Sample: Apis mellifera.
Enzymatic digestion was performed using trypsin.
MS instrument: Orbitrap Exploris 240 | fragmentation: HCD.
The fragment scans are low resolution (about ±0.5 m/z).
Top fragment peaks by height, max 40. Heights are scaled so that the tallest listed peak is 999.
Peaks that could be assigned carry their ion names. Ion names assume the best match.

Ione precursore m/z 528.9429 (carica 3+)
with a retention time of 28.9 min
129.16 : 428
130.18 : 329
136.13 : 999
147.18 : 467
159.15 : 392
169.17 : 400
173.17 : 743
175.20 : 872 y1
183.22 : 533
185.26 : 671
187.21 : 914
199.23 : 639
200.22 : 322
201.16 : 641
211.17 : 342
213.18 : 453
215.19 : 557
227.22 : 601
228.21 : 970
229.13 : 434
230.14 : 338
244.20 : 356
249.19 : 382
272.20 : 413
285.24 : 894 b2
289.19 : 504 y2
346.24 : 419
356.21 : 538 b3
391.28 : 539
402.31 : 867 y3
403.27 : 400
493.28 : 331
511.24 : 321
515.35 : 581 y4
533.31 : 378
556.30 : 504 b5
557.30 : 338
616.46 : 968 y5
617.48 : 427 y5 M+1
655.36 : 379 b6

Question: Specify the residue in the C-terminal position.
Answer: R, arginine.

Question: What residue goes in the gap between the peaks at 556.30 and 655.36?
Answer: Here the gap is 99.06, a match for valine (V) with its residue mass of 99.07.

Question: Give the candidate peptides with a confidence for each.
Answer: FHAAEVNAETILNR
How sure: confident, 99%

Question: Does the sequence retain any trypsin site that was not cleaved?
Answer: None present.